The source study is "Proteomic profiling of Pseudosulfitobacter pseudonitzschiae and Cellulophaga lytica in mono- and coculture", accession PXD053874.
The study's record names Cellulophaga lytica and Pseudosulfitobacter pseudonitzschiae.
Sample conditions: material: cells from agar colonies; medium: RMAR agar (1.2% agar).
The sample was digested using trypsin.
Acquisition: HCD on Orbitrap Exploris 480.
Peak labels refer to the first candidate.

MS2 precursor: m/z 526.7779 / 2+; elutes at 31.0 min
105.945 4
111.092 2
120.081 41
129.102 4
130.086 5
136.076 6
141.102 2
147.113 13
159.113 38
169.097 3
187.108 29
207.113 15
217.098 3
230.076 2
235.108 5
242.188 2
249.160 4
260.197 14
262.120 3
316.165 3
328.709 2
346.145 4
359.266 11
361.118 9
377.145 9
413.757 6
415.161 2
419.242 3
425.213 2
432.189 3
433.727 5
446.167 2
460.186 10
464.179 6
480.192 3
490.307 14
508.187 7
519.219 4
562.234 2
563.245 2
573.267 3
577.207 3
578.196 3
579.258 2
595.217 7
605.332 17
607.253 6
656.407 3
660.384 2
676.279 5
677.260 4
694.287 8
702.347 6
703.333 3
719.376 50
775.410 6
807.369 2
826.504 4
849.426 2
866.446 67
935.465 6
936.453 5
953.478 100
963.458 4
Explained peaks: y8 = 953.478, y7 = 866.446, y6 = 719.376, imm(F) = 120.081, a2 = 159.113, b2 = 187.108, y5 = 605.332, internal SF-CO = 207.113, y2 = 260.197, y4 = 490.307, y1 = 147.113, y3 = 359.266, internal NDMV = 460.186, internal FND = 377.145, internal NDM = 361.118, b6 = 694.287, internal FNDM = 508.187, y8-H2O = 935.465, internal SFND = 464.179, y6-NH3 = 702.347, b6-H2O = 676.279, y1-NH3 = 130.086, y8-NH3 = 936.453, y7^2+ = 433.727, internal SF = 235.108, y1-H2O = 129.102, internal DMV = 346.145, b6-NH3 = 677.260, internal FN = 262.120, b3-H2O = 316.165, b2-H2O = 169.097, internal SF-H2O = 217.098, y7-NH3^2+ = 425.213, y7-NH3 = 849.426, y2-H2O = 242.188, internal ND = 230.076, b5 = 563.245
Peptide candidates:
1) VSFNDMVLK 99%
Mods: none | Calculated monoisotopic mass: 1051.5372 Da | Precursor mass error: +3.8 ppm | Cleavages seen: 8 of 8 | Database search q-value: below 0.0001 | Protein's organism: Cellulophaga lytica | Neutral mass: 1051.541 Da